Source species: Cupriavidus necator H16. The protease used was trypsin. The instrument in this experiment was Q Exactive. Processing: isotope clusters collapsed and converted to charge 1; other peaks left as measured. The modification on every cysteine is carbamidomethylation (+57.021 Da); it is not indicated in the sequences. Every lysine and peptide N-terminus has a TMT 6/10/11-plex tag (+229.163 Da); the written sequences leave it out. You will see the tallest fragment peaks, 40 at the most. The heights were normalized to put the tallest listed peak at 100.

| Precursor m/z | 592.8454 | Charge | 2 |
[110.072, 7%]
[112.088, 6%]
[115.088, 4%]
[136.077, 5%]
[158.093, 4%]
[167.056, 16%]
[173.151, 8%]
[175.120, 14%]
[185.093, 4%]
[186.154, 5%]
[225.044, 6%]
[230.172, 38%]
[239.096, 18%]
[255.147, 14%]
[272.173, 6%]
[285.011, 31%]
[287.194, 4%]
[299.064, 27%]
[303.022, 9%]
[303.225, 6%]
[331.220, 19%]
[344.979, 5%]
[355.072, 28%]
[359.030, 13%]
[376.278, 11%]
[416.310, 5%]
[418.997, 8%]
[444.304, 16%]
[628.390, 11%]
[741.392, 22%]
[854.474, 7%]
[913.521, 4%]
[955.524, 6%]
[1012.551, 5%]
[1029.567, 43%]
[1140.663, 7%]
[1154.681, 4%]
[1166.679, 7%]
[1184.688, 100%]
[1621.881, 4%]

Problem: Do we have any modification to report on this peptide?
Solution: Nope.

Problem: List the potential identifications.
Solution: TLPSPTSPR (almost certain)

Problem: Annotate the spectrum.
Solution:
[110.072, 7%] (?)
[112.088, 6%] (imm. R-NH3)
[115.088, 4%] (?)
[136.077, 5%] (?)
[158.093, 4%] (y1-NH3+)
[167.056, 16%] (?)
[173.151, 8%] (?)
[175.120, 14%] (y1+)
[185.093, 4%] (?)
[186.154, 5%] (?)
[225.044, 6%] (?)
[230.172, 38%] (cleaved tag)
[239.096, 18%] (?)
[255.147, 14%] (y2-NH3+)
[272.173, 6%] (y2+)
[285.011, 31%] (?)
[287.194, 4%] (?)
[299.064, 27%] (?)
[303.022, 9%] (?)
[303.225, 6%] (a1+)
[331.220, 19%] (b1+)
[344.979, 5%] (?)
[355.072, 28%] (?)
[359.030, 13%] (?)
[376.278, 11%] (?)
[416.310, 5%] (a2+)
[418.997, 8%] (?)
[444.304, 16%] (b2+)
[628.390, 11%] (b4+)
[741.392, 22%] (y7+)
[854.474, 7%] (y8+)
[913.521, 4%] (b7+)
[955.524, 6%] (?)
[1012.551, 5%] (?)
[1029.567, 43%] (?)
[1140.663, 7%] (?)
[1154.681, 4%] (?)
[1166.679, 7%] (?)
[1184.688, 100%] (precursor+)
[1621.881, 4%] (?)

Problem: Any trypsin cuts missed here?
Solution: No site was missed.

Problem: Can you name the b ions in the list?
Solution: b1, b2, b4 and b7.

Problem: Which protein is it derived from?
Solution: GNAT family N-acetyltransferase (H16_A1458, Q0KBM8), residues 2 to 10.

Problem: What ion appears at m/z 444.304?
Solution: That's b2+ at m/z 444.304, in other words the first 2 residues (TL), charge 1+.